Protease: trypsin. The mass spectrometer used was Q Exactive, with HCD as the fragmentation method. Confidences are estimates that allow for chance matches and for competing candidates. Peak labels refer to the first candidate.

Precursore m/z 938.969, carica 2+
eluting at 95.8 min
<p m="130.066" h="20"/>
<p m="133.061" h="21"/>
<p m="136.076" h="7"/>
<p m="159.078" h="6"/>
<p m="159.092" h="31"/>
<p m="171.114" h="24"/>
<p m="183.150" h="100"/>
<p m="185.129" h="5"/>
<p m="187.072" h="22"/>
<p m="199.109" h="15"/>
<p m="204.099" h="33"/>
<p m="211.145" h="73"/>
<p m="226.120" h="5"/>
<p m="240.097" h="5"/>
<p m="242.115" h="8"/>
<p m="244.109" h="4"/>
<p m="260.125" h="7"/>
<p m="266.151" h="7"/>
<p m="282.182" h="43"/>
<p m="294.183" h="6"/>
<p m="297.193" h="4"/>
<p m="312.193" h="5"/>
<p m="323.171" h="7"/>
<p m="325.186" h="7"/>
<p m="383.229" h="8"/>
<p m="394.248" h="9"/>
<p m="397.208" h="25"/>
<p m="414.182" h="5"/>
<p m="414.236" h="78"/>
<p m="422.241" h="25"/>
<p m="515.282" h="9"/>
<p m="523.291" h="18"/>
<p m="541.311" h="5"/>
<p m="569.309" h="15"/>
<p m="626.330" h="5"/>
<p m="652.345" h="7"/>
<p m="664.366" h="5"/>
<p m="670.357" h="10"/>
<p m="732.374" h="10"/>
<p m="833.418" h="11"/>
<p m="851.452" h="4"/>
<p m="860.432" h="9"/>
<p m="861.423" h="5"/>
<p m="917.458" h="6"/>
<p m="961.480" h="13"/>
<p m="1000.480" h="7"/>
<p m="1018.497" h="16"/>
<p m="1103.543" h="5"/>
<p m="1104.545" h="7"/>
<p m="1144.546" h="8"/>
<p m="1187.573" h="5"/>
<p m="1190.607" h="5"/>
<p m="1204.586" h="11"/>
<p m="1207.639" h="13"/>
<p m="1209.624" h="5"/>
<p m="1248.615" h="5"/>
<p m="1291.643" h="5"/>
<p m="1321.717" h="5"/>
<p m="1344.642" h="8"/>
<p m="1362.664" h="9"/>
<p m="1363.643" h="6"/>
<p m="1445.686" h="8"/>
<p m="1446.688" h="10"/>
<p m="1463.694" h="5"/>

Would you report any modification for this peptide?
No reportable modification.

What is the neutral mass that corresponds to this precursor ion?
A neutral mass of 1875.923 Da follows from (m/z − 1.00728) × 2.

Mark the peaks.
ion	m/z
y1 +N	133.061
y2 +A	204.099
y4 +PI	414.236
y5 +T	515.282
b2 +TP	199.109
b6	523.291
b7 +F	670.357
b8 +Y	833.418
b9 +Q	961.480
b10 +G	1018.497
b11 +W	1204.586
b13 +SA	1362.664
b14 +T	1463.694
y2-NH3	187.072
y4-NH3	397.208
b7-H2O	652.345
b10-H2O	1000.480
b11-NH3	1187.573
b13-H2O	1344.642
b14-H2O	1445.686
b14-NH3	1446.688
a2	171.114
int SA	159.078
int PI-CO	183.150
int IA	185.129
int PI	211.145
int PAG	226.120
int SAT-H2O	242.115
int GW	244.109
int SAT	260.125
int PPA	266.151
int PIA	282.182
int TPI-H2O	294.183
int TPI	312.193
int PPAG	323.171
int PAGV	325.186
int ATPI	383.229
int PPAGV	422.241
int PPAGVF	569.309
Imm-Y	136.076
Imm-W	159.092

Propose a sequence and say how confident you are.
TPPAGVFYQGWSATPIAN [confident]

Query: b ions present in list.
b2, b6, b7, b8, b9, b10, b11, b13 and b14.

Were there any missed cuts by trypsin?
Missed sites: 0.

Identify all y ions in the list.
y1, y2, y4 and y5.